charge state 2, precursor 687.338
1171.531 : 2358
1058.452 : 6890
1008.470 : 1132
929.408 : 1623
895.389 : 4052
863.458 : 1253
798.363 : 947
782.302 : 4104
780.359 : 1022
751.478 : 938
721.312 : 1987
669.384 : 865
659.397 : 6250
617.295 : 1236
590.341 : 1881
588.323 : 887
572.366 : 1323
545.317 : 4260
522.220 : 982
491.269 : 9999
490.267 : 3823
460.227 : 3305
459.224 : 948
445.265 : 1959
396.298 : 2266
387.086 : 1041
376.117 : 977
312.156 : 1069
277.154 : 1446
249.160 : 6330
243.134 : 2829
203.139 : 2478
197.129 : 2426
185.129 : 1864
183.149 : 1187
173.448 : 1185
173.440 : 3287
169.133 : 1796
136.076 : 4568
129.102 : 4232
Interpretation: YIYDKDMEIIA, probability 99%
Modified residues: none
Theoretical neutral mass: 1372.6585 Da
Explained intensity: 32%
Source protein: Ubiquitin carboxyl-terminal hydrolase 22 (USP22, Q9UPT9)
Species: Homo sapiens
Observed mass: 1372.661 Da
Peak identities: 136.076 -> imm. Y, 185.129 -> y2-H2O, 203.139 -> y2, 249.160 -> a2, 277.154 -> b2, 376.117 -> internal DME, 445.265 -> y4, 522.220 -> internal YDKD, 780.359 -> b6-H2O, 798.363 -> b6, 929.408 -> b7, 1058.452 -> b8, 1171.531 -> b9

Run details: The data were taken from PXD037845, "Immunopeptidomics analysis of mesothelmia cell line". Organism of origin: Homo sapiens. Digestion enzyme: none used. The measurements were made on Orbitrap Fusion.